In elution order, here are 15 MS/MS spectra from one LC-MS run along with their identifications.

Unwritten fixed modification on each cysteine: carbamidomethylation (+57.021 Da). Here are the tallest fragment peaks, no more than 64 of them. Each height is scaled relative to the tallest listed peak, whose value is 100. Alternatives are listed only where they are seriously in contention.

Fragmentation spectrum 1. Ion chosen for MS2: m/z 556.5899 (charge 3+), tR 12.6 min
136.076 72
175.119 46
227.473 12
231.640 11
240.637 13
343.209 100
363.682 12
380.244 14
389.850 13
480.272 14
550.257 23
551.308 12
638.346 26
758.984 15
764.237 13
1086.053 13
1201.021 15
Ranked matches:
1. ESPNHEATYSAHPAR isolated at M+1 (0.90)
Mods: none; Source protein: H/ACA ribonucleoprotein complex subunit 3 (nop10, Q54J26); Residues whose order the peaks leave open: E1-Y9, P13-A14
Fragment matches: imm. Y at 136.076; y1 at 175.119; y4²⁺ at 240.637; y3 at 343.209; y4 at 480.272; precursor-H2O³⁺ at 550.257; y5 at 551.308; y6 at 638.346

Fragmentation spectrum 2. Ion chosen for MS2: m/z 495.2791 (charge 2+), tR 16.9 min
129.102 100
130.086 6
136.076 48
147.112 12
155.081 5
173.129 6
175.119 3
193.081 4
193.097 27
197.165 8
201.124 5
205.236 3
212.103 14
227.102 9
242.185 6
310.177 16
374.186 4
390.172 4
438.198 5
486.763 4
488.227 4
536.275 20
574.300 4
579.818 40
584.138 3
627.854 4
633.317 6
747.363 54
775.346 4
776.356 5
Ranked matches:
1. KIPNPEYK isolated at M+1 (0.98)
Mods: none; Source protein: Calreticulin (crtA, Q23858); Residues whose order the peaks leave open: K1-I2, P3-N4, P5-E6
Fragment matches: y1-H2O at 129.102; y1-NH3 at 130.086; imm. Y at 136.076; y1 at 147.112; b2 at 242.185; y2 at 310.177; y6²⁺ at 374.186; int. PNPE at 438.198; y4 at 536.275; y6 at 747.363

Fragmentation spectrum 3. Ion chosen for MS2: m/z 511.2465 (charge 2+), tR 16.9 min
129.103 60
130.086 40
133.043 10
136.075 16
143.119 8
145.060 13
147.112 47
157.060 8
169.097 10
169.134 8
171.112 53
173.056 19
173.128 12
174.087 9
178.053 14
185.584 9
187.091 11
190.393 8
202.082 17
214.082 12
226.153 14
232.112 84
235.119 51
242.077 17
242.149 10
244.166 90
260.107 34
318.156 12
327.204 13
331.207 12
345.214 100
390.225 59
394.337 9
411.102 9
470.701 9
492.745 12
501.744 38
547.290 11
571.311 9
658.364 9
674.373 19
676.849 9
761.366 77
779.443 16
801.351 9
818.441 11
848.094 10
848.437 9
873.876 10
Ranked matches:
1. DGSSSELTPK isolated at M+1 (0.99)
Mods: none; Source protein: Uncharacterized protein DDB_G0284459 (DDB_G0284459, Q54PM6); Residues whose order the peaks leave open: D1-G2, S5-L7
Fragment matches: y1-H2O at 129.103; y1-NH3 at 130.086; a2 at 145.060; y1 at 147.112; b2 at 173.056; y2-H2O at 226.153; b3-H2O at 242.077; y2 at 244.166; y3-H2O at 327.204; y3 at 345.214; precursor-H2O²⁺ at 501.744; y6 at 674.373; y8 at 848.437

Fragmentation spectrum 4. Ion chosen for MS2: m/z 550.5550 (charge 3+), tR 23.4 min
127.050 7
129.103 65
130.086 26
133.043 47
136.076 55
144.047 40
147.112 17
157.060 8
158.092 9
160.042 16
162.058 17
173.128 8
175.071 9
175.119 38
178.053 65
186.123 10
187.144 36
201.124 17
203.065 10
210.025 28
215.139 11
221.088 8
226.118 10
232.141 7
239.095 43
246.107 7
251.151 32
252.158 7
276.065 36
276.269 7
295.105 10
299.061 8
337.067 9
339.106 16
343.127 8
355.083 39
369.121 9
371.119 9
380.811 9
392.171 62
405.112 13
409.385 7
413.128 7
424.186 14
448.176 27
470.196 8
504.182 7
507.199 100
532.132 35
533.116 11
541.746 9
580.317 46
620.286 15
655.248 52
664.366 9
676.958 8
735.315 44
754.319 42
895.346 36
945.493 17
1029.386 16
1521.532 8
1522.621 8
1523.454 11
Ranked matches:
1. IHCDEVCDLDCGR isolated at M+1 (0.99)
Mods: only the fixed ones; Source protein: Spore coat protein SP87 (pspD, P54643); Residues whose order the peaks leave open: I1-H2, C3-E5
Fragment matches: imm. C(cam) at 133.043; y1-NH3 at 158.092; y1 at 175.119; y2 at 232.141; b2 at 251.151; y3 at 392.171; int. CDE at 405.112; int. HCD at 413.128; y7²⁺ at 448.176; y4 at 507.199; y5 at 620.286; b5 at 655.248; y6 at 735.315; b6 at 754.319; y7 at 895.346; b8 at 1029.386

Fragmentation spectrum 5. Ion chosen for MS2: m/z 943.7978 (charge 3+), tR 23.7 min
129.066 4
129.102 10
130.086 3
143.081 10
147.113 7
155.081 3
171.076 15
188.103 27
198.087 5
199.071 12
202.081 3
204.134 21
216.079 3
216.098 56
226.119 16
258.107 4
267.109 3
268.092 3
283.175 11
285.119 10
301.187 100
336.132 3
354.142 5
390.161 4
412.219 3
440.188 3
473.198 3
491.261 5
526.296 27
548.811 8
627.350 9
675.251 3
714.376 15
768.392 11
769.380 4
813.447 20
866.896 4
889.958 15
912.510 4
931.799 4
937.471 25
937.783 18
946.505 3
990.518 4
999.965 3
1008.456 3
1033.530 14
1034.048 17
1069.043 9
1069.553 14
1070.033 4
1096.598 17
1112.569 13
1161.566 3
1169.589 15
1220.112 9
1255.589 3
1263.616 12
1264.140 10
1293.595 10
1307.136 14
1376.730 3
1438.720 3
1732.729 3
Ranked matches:
1. NTSSTNSASSLSRPNNNPSVVSTPQPGK isolated at M+1 (0.99)
Mods: none; Source protein: Paxillin-B (paxB, Q8MML5); Residues whose order the peaks leave open: N1-T2, S12-R13, P18-S19, P24-Q25
Fragment matches: y1-H2O at 129.102; y1-NH3 at 130.086; y1 at 147.113; int. PG at 155.081; a2 at 188.103; b2-H2O at 198.087; b2-NH3 at 199.071; int. NS at 202.081; y2 at 204.134; b2 at 216.098; int. PQ at 226.119; y3-H2O at 283.175; b3-H2O at 285.119; y3 at 301.187; b4 at 390.161; y4-NH3 at 412.219; int. PNNN at 440.188; b5-H2O at 473.198; y5 at 526.296; y11²⁺ at 548.811; y6 at 627.350; b7-NH3 at 675.251; y7 at 714.376; y15²⁺ at 768.392; y8 at 813.447; b17²⁺ at 866.896; y17²⁺ at 889.958; y9 at 912.510; precursor-H2O³⁺ at 937.471; precursor-NH3³⁺ at 937.783; y18²⁺ at 946.505; b20-NH3²⁺ at 999.965; b20²⁺ at 1008.456; y20²⁺ at 1033.530; y21²⁺ at 1069.043; y21²⁺ 13C at 1069.553; y11 at 1096.598; y22²⁺ at 1112.569; y23²⁺ at 1169.589; y24²⁺ at 1220.112; b25-H2O²⁺ at 1255.589; y25²⁺ at 1263.616; b13 at 1293.595; y26²⁺ at 1307.136; y14 at 1438.720

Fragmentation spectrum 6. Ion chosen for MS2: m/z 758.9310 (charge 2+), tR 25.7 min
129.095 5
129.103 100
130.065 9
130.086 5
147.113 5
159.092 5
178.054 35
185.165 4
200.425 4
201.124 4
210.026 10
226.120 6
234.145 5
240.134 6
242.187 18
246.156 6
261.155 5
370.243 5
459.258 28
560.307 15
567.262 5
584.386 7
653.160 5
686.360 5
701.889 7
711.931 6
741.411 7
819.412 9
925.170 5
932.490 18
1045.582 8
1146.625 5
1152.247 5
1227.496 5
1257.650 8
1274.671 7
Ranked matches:
1. IKQTILCVTPTNK isolated at M+1 (0.99)
Mods: only the fixed ones; Source protein: Uncharacterized protein (DDB_G0279045, Q54XC5); Residues whose order the peaks leave open: C7-V8, P10-T11
Fragment matches: y1-H2O at 129.103; y1-NH3 at 130.086; y1 at 147.113; b2 at 242.187; y2 at 261.155; b3 at 370.243; y4 at 459.258; y5 at 560.307; b5 at 584.386; y12²⁺ at 701.889; y7 at 819.412; y8 at 932.490; y9 at 1045.582; y10 at 1146.625; y11-NH3 at 1257.650; y11 at 1274.671

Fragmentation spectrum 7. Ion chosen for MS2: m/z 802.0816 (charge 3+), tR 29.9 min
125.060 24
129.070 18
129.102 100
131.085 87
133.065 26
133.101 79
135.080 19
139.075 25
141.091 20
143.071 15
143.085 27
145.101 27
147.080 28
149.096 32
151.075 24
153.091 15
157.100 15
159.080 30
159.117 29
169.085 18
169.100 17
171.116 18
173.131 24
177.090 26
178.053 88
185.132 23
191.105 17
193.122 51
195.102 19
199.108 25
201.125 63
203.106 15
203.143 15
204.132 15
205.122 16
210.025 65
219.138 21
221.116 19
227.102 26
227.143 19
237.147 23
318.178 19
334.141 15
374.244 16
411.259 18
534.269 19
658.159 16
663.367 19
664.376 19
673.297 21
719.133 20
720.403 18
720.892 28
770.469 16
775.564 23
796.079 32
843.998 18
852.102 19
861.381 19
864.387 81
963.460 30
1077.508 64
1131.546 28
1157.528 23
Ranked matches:
1. KAELKVETPESLNVDTNCNLK isolated at M+2 (0.85)
Mods: only the fixed ones; Source protein: Electron transfer flavoprotein subunit beta (etfb, Q54YZ4); Residues whose order the peaks leave open: K1-L12, D15-N17, N19-K21
Fragment matches: y1-H2O at 129.102; y3 at 374.244; y4 at 534.269; b12²⁺ at 663.367; b13²⁺ at 720.403; y7 at 864.387; y8 at 963.460; y9 at 1077.508

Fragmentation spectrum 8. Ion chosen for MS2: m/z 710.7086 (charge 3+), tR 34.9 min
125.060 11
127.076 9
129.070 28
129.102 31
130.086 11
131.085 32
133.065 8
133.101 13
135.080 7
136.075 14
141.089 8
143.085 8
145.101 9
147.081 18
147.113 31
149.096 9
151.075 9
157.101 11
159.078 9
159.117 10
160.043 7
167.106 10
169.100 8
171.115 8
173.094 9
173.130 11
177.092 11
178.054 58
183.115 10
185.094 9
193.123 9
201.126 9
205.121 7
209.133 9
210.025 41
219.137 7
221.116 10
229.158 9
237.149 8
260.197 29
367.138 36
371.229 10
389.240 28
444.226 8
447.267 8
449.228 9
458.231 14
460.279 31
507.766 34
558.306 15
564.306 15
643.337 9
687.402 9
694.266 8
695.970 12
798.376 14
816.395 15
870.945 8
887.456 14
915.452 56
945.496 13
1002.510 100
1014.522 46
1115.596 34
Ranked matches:
1. LNREESSVVLGEEQVAELK isolated at M+1 (0.99)
Mods: none; Source protein: Myosin regulatory light chain (mlcR, P13833); Residues whose order the peaks leave open: L1-S7, Q14-V15
Fragment matches: y1-H2O at 129.102; y1-NH3 at 130.086; y1 at 147.113; int. LG at 171.115; y2 at 260.197; y3-H2O at 371.229; y3 at 389.240; b8-H2O²⁺ at 449.228; b8²⁺ at 458.231; y4 at 460.279; b9²⁺ at 507.766; y10²⁺ at 558.306; b10²⁺ at 564.306; y6 at 687.402; b7-H2O at 798.376; b7 at 816.395; b16²⁺ at 870.945; a8 at 887.456; b8 at 915.452; y8 at 945.496; y9 at 1002.510; b9 at 1014.522; y10 at 1115.596

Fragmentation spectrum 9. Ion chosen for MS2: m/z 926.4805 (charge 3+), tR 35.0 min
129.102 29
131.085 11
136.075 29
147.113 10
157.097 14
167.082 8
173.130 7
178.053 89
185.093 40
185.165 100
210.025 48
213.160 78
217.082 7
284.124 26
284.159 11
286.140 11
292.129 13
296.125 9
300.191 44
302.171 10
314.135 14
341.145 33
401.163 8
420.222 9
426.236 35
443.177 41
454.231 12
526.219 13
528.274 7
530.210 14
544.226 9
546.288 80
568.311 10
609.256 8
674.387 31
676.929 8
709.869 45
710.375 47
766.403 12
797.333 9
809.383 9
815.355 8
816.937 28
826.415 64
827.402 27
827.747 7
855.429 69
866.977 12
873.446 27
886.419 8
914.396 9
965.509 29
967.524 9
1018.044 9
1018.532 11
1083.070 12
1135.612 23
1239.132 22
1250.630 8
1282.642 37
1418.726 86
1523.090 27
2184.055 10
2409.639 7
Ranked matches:
1. LVSPSEETTTVTLPADGIYQKPSSAGK isolated at M+1 (0.99)
Mods: none; Source protein: Lamin-like protein (lmnB, Q54HI5); Residues whose order the peaks leave open: L1-V2, P4-E7, T9-V11, P14-A15, G17-I18, Y19-Q20, P22-G26
Fragment matches: y1-H2O at 129.102; imm. Y at 136.075; y1 at 147.113; int. SP-CO at 157.097; int. SP-H2O at 167.082; int. SP at 185.093; a2 at 185.165; b2 at 213.160; int. SE at 217.082; int. PAD at 284.124; int. VSP at 284.159; int. DGI at 286.140; int. YQ at 292.129; int. PSE-H2O at 296.125; b3 at 300.191; int. TTV at 302.171; int. PSE at 314.135; int. PADG at 341.145; int. YQK at 420.222; int. PSEE at 443.177; int. PADGI at 454.231; y6-H2O at 528.274; int. PSEET at 544.226; y6 at 546.288; y11²⁺ at 568.311; y7 at 674.387; y14²⁺ at 709.869; y14²⁺ 13C at 710.375; y15²⁺ at 766.403; y16²⁺ at 816.937; y24³⁺ at 826.415; y25³⁺ at 855.429; y9 at 965.509; y19²⁺ at 967.524; y20²⁺ at 1018.044; y11 at 1135.612; y24²⁺ at 1239.132; y12 at 1250.630; y25²⁺ at 1282.642; y14 at 1418.726

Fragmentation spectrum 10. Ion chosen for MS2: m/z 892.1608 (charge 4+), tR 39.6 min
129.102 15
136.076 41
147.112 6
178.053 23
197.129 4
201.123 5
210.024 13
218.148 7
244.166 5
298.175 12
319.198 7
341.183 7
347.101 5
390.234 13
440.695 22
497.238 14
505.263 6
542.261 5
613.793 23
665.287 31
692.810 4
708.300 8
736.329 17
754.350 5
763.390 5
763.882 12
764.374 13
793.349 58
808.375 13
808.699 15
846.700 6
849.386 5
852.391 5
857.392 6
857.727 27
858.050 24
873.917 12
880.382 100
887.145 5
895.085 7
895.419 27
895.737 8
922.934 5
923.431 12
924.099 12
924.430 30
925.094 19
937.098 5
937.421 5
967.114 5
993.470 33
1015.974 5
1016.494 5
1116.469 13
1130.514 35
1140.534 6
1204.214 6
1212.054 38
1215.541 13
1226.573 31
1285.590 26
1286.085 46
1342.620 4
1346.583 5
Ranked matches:
1. ITEFSDHNGDVMSVSVSPDKNYFISGACDATAK isolated at M+3 (0.99)
Mods: only the fixed ones; Source protein: Guanine nucleotide-binding protein subunit beta (gpbA, P36408); Residues whose order the peaks leave open: I1-D10, S13-V14, S15-V16, S17-N21
Fragment matches: y1-H2O at 129.102; imm. Y at 136.076; y1 at 147.112; b2-H2O at 197.129; y2-NH3 at 201.123; y2 at 218.148; y3 at 319.198; int. PDK at 341.183; int. ACD at 347.101; y4 at 390.234; y9²⁺ at 440.695; y10²⁺ at 497.238; y5 at 505.263; y6 at 665.287; b13-H2O²⁺ at 708.300; y7 at 736.329; y14-H2O²⁺ at 764.374; y8 at 793.349; b22³⁺ at 808.375; b23³⁺ at 857.392; b23³⁺ 13C at 857.727; y9 at 880.382; precursor-NH3⁴⁺ at 887.145; b24³⁺ at 895.085; b24³⁺ 13C at 895.419; y17²⁺ at 922.934; y17²⁺ 13C at 923.431; b25³⁺ at 924.099; b25³⁺ 13C at 924.430; y10 at 993.470; y19²⁺ at 1015.974; b10 at 1116.469; b21²⁺ at 1130.514; y11 at 1140.534; b22²⁺ at 1212.054; b11 at 1215.541; b23²⁺ at 1285.590; b23²⁺ 13C at 1286.085; b12 at 1346.583

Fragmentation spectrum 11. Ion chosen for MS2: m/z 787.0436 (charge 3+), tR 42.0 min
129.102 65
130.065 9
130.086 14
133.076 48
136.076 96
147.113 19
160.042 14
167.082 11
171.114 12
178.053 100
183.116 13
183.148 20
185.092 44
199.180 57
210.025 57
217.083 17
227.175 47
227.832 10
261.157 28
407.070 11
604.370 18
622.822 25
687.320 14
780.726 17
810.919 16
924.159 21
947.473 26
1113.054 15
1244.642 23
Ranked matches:
1. IIYDAGACYSPSISEEDLINK isolated at M+1 (0.90)
Mods: only the fixed ones; Source protein: Large ribosomal subunit protein uL10 (rplp0, P22685); Residues whose order the peaks leave open: Y3-S10, P11-I13, S14-I19
Fragment matches: y1-H2O at 129.102; y1-NH3 at 130.086; imm. Y at 136.076; y1 at 147.113; a2 at 199.180; b2 at 227.175; y2 at 261.157; y11²⁺ at 622.822; y8 at 947.473; y11 at 1244.642

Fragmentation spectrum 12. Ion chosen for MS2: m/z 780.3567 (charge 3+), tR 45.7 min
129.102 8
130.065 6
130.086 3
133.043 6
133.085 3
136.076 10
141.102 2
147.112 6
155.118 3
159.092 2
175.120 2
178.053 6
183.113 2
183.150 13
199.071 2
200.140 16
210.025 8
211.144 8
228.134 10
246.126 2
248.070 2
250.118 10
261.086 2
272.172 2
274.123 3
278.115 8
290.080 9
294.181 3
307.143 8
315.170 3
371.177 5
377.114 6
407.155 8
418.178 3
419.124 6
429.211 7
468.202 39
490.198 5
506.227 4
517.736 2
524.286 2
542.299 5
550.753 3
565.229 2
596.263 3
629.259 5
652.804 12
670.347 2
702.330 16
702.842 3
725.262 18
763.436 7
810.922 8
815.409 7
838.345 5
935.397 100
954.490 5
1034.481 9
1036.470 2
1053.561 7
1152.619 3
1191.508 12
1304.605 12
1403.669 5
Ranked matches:
1. NINSLCISCELVPLCEECK isolated at M+1 (0.99)
Mods: only the fixed ones; Source protein: B box-type domain-containing protein (DDB_G0283255, Q54RD1); Residues whose order the peaks leave open: N1-I2, N3-S4, S8-E10
Fragment matches: y1-H2O at 129.102; y1-NH3 at 130.086; imm. C(cam) at 133.043; y1 at 147.112; int. PL-CO at 183.150; a2 at 200.140; int. PL at 211.144; b2 at 228.134; int. LC-CO at 246.126; int. SC at 248.070; int. LC at 274.123; int. CE at 290.080; y2 at 307.143; int. INS at 315.170; int. PLC at 371.177; int. SCE at 377.114; y3-H2O at 418.178; int. CEE at 419.124; b4 at 429.211; y7²⁺ at 468.202; int. ISCE at 490.198; y8²⁺ at 517.736; b5-H2O at 524.286; b5 at 542.299; y4 at 565.229; int. PLCEE at 629.259; b6 at 702.330; y5 at 725.262; b7 at 815.409; y6 at 838.345; y7 at 935.397; y8 at 1034.481; b10 at 1191.508; b11 at 1304.605; b12 at 1403.669

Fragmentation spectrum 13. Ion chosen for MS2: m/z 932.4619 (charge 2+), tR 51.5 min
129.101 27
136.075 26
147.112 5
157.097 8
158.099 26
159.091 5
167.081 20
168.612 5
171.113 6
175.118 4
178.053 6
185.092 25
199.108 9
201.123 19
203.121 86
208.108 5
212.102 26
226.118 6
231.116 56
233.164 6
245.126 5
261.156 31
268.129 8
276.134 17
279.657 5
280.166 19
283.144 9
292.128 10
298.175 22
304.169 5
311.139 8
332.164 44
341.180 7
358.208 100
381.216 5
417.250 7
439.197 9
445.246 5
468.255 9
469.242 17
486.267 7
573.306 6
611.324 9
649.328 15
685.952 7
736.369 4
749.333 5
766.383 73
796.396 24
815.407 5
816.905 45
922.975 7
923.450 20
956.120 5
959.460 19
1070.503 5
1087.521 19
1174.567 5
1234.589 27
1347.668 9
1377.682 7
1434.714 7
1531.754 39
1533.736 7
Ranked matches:
1. MVTPSLFQYFYQPNK isolated at M+1 (0.99)
Mods: none; Source protein: Protein psiI (psiI, Q54I92); Residues whose order the peaks leave open: M1-V2
Fragment matches: y1-H2O at 129.101; imm. Y at 136.075; y1 at 147.112; int. PS-CO at 157.097; int. PS-H2O at 167.081; int. TP-CO at 171.113; int. PS at 185.092; int. TP at 199.108; int. VT at 201.123; a2 at 203.121; int. PN at 212.102; int. QP at 226.118; b2 at 231.116; y2 at 261.156; int. FQ at 276.134; int. VTP-H2O at 280.166; int. YF-CO at 283.144; int. QY at 292.128; int. VTP at 298.175; a3 at 304.169; int. YF at 311.139; b3 at 332.164; y3-NH3 at 341.180; y3 at 358.208; int. FQY at 439.197; int. PSLF at 445.246; y4-H2O at 468.255; y4-NH3 at 469.242; y4 at 486.267; int. PSLFQ at 573.306; b6-H2O at 611.324; y5 at 649.328; int. PSLFQY at 736.369; y12²⁺ at 766.383; y6 at 796.396; y13²⁺ at 816.905; precursor-NH3²⁺ at 923.450; y7 at 959.460; y8-NH3 at 1070.503; y8 at 1087.521; y9 at 1234.589; y10 at 1347.668; y11 at 1434.714; y12 at 1531.754

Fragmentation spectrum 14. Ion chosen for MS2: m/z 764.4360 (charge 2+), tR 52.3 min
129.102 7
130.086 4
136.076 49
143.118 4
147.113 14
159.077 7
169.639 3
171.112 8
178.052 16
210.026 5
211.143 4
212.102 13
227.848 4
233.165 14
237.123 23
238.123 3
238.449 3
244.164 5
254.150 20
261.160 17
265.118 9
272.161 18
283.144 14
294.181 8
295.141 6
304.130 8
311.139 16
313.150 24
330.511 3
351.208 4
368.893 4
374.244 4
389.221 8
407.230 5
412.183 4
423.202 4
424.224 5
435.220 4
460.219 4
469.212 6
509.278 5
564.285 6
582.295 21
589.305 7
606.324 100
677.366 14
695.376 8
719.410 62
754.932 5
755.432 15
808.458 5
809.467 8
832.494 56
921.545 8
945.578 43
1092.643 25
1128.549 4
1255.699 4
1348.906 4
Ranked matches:
1. IGTYFLILPNTFK isolated at M+1 (0.99)
Mods: none; Source protein: Uncharacterized protein (DDB_G0279039, Q54XC9); Residues whose order the peaks leave open: I1-G2, N10-T11
Fragment matches: y1-H2O at 129.102; y1-NH3 at 130.086; imm. Y at 136.076; a2 at 143.118; y1 at 147.113; int. GT at 159.077; b2 at 171.112; int. LP at 211.143; int. PN at 212.102; int. FL-CO at 233.165; int. TY-CO at 237.123; a3 at 244.164; b3-H2O at 254.150; int. FL at 261.160; int. TY at 265.118; b3 at 272.161; int. YF-CO at 283.144; y2 at 294.181; int. PNT-H2O at 295.141; int. YF at 311.139; int. PNT at 313.150; y6-H2O²⁺ at 351.208; int. FLI at 374.244; a4 at 407.230; int. YFL at 424.224; b4 at 435.220; int. PNTF at 460.219; int. GTYF at 469.212; y4 at 509.278; b5-H2O at 564.285; b5 at 582.295; y5-NH3 at 589.305; y5 at 606.324; b6-H2O at 677.366; b6 at 695.376; y6 at 719.410; precursor-H2O²⁺ at 754.932; precursor-H2O²⁺ 13C at 755.432; b7 at 808.458; b7 13C at 809.467; y7 at 832.494; b8 at 921.545; y8 at 945.578; y9 at 1092.643; y10 at 1255.699

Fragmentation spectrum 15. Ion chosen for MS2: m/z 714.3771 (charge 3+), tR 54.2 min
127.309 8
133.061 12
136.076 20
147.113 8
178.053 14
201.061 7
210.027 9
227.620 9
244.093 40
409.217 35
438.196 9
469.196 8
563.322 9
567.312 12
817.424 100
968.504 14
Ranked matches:
1. DQPIILQCLELPGAMNSLK isolated at M+1 (0.90)
Mods: only the fixed ones; Source protein: Probable malate dehydrogenase 2, mitochondrial (mdhB, Q54D04); Residues whose order the peaks leave open: D1-Q2, P3-I5, L6-L11, P12-L18
Fragment matches: y1 at 147.113; b2 at 244.093; y8²⁺ at 409.217; b5 at 567.312; y8 at 817.424

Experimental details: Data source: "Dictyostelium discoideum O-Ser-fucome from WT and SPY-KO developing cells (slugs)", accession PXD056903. The sample was obtained from Dictyostelium discoideum. Recorded for this sample: strain: AX3; genotype: wild type; treatment: immunoprecipitation with anti-O-Ser-fucose antibody; extract: anti-FOS immunoprecipitate. Enzyme: trypsin. The peptide ions were fragmented by HCD; the mass spectrometer was Q Exactive Plus.